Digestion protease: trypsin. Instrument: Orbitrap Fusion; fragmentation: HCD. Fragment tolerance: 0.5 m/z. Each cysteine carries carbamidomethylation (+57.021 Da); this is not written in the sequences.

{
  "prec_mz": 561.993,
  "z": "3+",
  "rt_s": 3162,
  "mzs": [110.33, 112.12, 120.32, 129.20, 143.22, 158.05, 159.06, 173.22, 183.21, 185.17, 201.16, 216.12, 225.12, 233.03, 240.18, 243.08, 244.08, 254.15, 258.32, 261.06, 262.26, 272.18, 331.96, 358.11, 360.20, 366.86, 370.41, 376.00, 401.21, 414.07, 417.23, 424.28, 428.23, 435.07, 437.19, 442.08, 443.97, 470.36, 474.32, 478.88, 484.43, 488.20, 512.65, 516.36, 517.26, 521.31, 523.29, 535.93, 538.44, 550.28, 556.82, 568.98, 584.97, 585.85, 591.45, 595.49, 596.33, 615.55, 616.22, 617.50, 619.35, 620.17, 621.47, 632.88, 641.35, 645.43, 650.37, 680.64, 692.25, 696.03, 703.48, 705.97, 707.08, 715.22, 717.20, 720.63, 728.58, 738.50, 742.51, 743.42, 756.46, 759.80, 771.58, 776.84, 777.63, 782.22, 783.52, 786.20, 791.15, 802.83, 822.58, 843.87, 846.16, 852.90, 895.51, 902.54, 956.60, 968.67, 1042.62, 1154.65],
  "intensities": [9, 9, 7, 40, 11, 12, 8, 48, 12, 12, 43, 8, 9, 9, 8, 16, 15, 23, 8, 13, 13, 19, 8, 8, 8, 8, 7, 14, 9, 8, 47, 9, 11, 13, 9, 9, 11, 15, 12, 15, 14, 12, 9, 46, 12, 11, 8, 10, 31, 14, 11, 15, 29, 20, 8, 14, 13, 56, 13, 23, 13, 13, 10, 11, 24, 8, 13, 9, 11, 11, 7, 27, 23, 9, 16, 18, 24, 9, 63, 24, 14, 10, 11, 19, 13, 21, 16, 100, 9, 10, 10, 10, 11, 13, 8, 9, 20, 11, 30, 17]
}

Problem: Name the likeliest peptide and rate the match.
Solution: {"ISAIEKGEQIVVGVNK": 0.99}

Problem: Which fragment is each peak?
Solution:
ion	m/z
y(15)++	786.20
y(14)++	742.51
y(6)	615.55
a(2)	173.22
y(4)	417.23
y(5)	516.36
b(2)	201.16
y(1)-H2O	129.20
y(10)	1042.62
b(11)++	584.97
y(7)	728.58
b(3)-H2O	254.15
b(9)	956.60
b(3)	272.18
b(9)++	478.88
y(12)++	650.37
y(2)	261.06
y(5) iso1	517.26
y(3)	360.20
b(14)-H2O++	703.48

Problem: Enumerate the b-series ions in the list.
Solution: b2, b3, b9 and b11.

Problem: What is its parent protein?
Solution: Protein meaA (KEC54_01200, A0AAX3WFR7), residues 394 to 409.

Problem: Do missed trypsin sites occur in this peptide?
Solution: Yes, 1; the enzyme did not cut after K6.

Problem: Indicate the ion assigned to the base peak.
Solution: m/z 786.20 is due to y(15)++, that is, the last 15 residues (SAIEKGEQIVVGVNK), charge 2+.